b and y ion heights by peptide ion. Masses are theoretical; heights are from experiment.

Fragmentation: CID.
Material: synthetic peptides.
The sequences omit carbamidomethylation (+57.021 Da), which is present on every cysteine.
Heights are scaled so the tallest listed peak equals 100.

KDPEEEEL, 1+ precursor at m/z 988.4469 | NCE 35
470.225 5 b4
519.230 2 y4
599.267 12 b5
728.310 22 b6
745.325 100 y6
857.352 41 b7
860.352 9 y7

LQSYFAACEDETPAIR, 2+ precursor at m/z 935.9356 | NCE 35
288.203 2 y2
329.182 5 b3
359.240 2 y3
456.293 100 y4
492.245 3 b4
557.341 47 y5
581.264 2 y10^2
639.314 7 b5
686.383 26 y6
690.317 6 y12^2
710.351 9 b6
771.848 5 y13^2
781.388 14 b7
801.410 29 y7
815.364 16 y14^2
879.394 3 y15^2
930.453 6 y8
1070.461 8 b9
1090.483 94 y9
1161.521 87 y10
1185.488 11 b10
1232.558 74 y11
1314.531 21 b11
1379.626 46 y12
1415.578 44 b12
1512.631 1 b13
1542.689 9 y13
1583.668 3 b14
1629.721 29 y14
1696.752 13 b15

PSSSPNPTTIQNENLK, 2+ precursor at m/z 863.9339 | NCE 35
359.156 6 b4
374.240 5 y3
456.209 3 b5
503.282 4 y4
570.252 16 b6
579.312 8 y10^2
617.325 15 y5
636.333 3 y11^2
667.305 3 b7
684.859 37 y12^2
728.376 25 y13^2
745.384 35 y6
768.352 6 b8
771.892 5 y14^2
815.408 5 y15^2
858.468 2 y7
959.516 22 y8
982.484 12 b10
1060.563 7 y9
1110.543 6 b11
1157.616 100 y10
1224.585 2 b12
1271.659 11 y11
1353.628 3 b13
1368.712 63 y12
1455.744 5 y13
1467.671 3 b14
1542.776 3 y14
1580.755 3 b15

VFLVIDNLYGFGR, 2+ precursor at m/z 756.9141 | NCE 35
232.140 12 y2
247.144 16 b2
360.228 32 b3
379.209 15 y3
436.230 75 y4
459.297 36 b4
527.769 5 y9^2
572.381 30 b5
577.304 5 y10^2
599.294 66 y5
633.846 33 y11^2
687.408 21 b6
707.380 15 y12^2
712.378 40 y6
801.451 6 b7
826.421 32 y7
914.535 26 b8
941.448 82 y8
1054.532 100 y9
1077.598 42 b9
1134.619 14 b10
1153.600 39 y10
1266.684 16 y11
1281.688 34 b11
1338.709 3 b12

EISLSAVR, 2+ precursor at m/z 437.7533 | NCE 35
175.119 42 y1
216.632 3 y4^2
243.134 11 b2
274.187 31 y2
316.690 18 y6^2
330.166 3 b3
345.224 38 y3
432.257 100 y4
530.282 10 b5
545.341 7 y5
632.373 30 y6
700.388 13 b7

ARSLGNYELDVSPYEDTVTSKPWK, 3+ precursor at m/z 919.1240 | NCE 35
300.167 1 b6^2
315.178 3 b3
333.192 4 y2
373.713 2 y6^2
381.698 1 b7^2
428.262 4 b4
430.245 26 y3
446.220 3 b8^2
473.771 7 y8^2
485.283 4 b5
502.762 7 b9^2
531.285 6 y9^2
558.340 9 y4
560.275 15 b10^2
595.806 8 y10^2
599.326 10 b6
609.809 6 b11^2
645.372 18 y5
653.325 15 b12^2
677.338 8 y11^2
701.852 6 b13^2
725.864 100 y12^2
746.420 47 y6
762.389 22 b7
769.380 52 y13^2
783.383 7 b14^2
818.914 38 y14^2
845.488 22 y7
847.905 7 b15^2
876.428 18 y15^2
891.432 55 b8
905.418 8 b16^2
932.970 2 y16^2
946.536 22 y8
955.942 5 b17^2
997.491 7 y17^2
1004.516 23 b9
1005.476 12 b18^2
1056.000 4 b19^2
1061.563 32 y9
1079.023 4 y18^2
1099.516 7 b20^2
1119.543 75 b10
1136.044 3 y19^2
1163.563 6 b21^2
1164.555 3 y20^2
1190.605 24 y10
1212.090 3 b22^2
1218.611 57 b11
1221.097 8 y21^2
1264.613 11 y22^2
1305.643 77 b12
1353.668 13 y11
1450.721 62 y12
1537.753 26 y13
1565.759 4 b14
1636.822 2 y14
1694.802 3 b15
1751.849 2 y15
1809.829 4 b16

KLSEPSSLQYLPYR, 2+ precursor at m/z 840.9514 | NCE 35
329.218 1 b3
338.182 2 y2
365.193 1 b7^2
435.235 37 y3
458.261 10 b4
485.764 2 b9^2
548.319 16 y4
555.314 2 b5
567.295 1 b10^2
612.325 14 y10^2
623.838 2 b11^2
642.346 2 b6
676.846 4 y11^2
711.382 18 y5
720.362 2 y12^2
729.378 5 b7
753.896 3 b13^2
776.904 23 y13^2
952.525 11 y7
970.520 7 b9
1039.557 8 y8
1126.589 9 y9
1133.584 9 b10
1223.642 100 y10
1246.668 32 b11
1352.684 9 y11
1439.717 29 y12
1506.784 5 b13
1552.801 8 y13

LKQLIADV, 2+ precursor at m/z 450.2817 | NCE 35
233.113 38 y2
242.186 21 b2
304.150 47 y3
370.245 8 b3
391.742 56 b7^2
417.234 39 y4
483.329 43 b4
530.318 5 y5
596.413 100 b5
658.377 32 y6
667.450 44 b6
782.477 32 b7
786.472 5 y7

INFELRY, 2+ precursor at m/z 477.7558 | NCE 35
182.081 11 y1
228.134 42 b2
338.182 12 y2
364.192 6 y5^2
375.203 13 b3
387.219 12 b6^2
421.214 4 y6^2
451.266 30 y3
504.245 6 b4
580.309 27 y4
617.329 2 b5
727.377 100 y5
773.430 15 b6
841.420 14 y6

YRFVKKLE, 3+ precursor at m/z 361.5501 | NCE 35
148.060 25 y1
195.123 7 y3^2
234.124 3 b3^2
259.171 11 y4^2
261.145 15 y2
283.658 3 b4^2
308.705 10 y5^2
320.172 22 b2
347.705 10 b5^2
382.239 9 y6^2
389.239 27 y3
411.753 51 b6^2
460.290 21 y7^2
467.240 74 b3
468.295 100 b7^2
517.334 53 y4
566.309 27 b4
616.403 3 y5
694.404 22 b5

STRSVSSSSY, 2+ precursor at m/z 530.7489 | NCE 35
182.081 47 y1
269.113 51 y2
345.188 10 b3
356.145 20 y3
432.220 16 b4
440.212 29 b9^2
443.177 16 y4
618.321 37 b6
629.278 4 y6
705.353 39 b7
716.310 6 y7
792.385 71 b8
872.411 6 y8
879.417 100 b9

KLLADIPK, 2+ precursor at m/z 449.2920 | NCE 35
147.113 4 y1
242.186 8 b2
244.166 32 y2
327.713 2 b6^2
355.270 8 b3
357.250 68 y3
385.245 4 y7^2
426.307 9 b4
472.277 4 y4
541.334 55 b5
543.314 19 y5
654.419 30 b6
656.398 87 y6
751.471 6 b7
769.482 100 y7

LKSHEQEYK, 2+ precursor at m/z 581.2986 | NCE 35
242.186 17 b2
310.176 32 y2
329.218 3 b3
417.193 2 y6^2
426.714 1 b7^2
439.219 2 y3
460.709 13 y7^2
466.277 8 b4
508.246 8 b8^2
524.757 17 y8^2
567.277 11 y4
595.320 8 b5
696.320 9 y5
723.378 3 b6
833.379 22 y6
852.421 46 b7
920.411 100 y7
1015.484 17 b8